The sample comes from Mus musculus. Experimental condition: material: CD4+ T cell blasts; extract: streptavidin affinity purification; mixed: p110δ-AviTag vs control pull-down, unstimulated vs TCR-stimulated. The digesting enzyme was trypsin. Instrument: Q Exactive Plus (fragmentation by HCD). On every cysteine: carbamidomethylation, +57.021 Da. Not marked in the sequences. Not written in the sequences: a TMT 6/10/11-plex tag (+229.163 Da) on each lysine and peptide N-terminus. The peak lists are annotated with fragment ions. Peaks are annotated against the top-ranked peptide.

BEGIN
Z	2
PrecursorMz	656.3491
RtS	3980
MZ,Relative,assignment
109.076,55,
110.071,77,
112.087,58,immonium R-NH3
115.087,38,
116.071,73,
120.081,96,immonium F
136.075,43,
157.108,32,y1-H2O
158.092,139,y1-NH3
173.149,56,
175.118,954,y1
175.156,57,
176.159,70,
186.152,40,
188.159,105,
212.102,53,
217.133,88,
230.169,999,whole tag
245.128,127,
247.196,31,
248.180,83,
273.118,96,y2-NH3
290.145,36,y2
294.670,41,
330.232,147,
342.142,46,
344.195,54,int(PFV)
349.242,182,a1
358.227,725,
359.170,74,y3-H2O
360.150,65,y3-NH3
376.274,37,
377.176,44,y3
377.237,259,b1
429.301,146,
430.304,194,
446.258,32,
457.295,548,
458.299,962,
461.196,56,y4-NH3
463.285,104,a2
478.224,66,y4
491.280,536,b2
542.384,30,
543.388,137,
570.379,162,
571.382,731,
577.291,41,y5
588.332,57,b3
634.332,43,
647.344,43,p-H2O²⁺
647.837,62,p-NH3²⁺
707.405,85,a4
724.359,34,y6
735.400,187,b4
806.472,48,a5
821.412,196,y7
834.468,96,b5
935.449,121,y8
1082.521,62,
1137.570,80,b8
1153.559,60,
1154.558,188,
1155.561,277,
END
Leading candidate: FNPFVTSDR - 0.99
Modified residues: only the fixed ones
Chemical formula: C57[13C]4H91N14[15N]O17
Share of listed intensity explained: 47%
Bonds covered: 8 of 8
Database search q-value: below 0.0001
Residues whose order the peaks leave open: none